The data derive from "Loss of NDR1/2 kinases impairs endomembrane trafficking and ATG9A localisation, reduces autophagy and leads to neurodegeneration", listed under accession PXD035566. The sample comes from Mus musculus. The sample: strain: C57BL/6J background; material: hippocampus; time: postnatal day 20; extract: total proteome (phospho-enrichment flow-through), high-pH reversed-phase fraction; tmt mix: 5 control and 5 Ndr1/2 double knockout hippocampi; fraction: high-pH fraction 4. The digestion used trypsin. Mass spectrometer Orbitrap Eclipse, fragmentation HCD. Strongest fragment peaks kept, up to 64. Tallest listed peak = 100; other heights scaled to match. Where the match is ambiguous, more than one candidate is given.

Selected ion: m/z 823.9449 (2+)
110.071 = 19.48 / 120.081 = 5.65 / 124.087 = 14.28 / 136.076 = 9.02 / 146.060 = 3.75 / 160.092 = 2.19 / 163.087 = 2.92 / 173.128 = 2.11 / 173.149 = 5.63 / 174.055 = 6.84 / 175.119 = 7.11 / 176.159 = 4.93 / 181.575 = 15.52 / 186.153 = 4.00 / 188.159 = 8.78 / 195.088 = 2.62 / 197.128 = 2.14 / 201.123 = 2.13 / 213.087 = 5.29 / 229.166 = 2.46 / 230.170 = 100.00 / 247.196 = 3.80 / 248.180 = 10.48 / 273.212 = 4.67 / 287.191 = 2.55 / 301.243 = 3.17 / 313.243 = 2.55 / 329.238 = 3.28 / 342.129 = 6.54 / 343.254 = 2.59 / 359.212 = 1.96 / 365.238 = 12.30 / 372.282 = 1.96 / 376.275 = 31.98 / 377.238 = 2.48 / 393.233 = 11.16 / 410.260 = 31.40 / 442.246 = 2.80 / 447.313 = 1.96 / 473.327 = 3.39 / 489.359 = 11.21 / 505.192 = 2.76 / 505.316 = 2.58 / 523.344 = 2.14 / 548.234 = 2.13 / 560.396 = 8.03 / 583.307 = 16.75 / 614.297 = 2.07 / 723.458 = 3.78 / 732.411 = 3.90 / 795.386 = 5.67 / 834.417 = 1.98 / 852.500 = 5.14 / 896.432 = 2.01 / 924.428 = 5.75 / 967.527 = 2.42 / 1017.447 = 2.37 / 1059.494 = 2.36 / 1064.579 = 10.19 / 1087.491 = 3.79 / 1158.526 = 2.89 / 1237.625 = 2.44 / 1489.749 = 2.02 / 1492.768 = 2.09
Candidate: (tmt)-YW(kyn)PDEYALK(tmt) (prob. 90%)
Modified residues: a TMT 6/10/11-plex tag on the N-terminus, oxidation to kynurenine on W2 and a TMT 6/10/11-plex tag on K9
Mass error: -0.3 ppm
Explained intensity: 54%
Backbone bonds with an ion: 8 of 8
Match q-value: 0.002
Source protein: Tyrosine-protein phosphatase non-receptor type 11 (Ptpn11, P35235)
Location: 370-378
Residues whose order the peaks leave open: none
Peak labels: imm. Y = 136.076, whole tag = 230.170, int(PDE) = 342.129, a1 = 365.238, y1 = 376.275, b1 = 393.233, y2 = 489.359, int(PDEY) = 505.192, y3 = 560.396, b2 = 583.307, y4 = 723.458, b4 = 795.386, y5 = 852.500, a5 = 896.432, b5 = 924.428, y6 = 967.527, a6 = 1059.494, y7 = 1064.579, b6 = 1087.491, b7 = 1158.526, y8-NH3 = 1237.625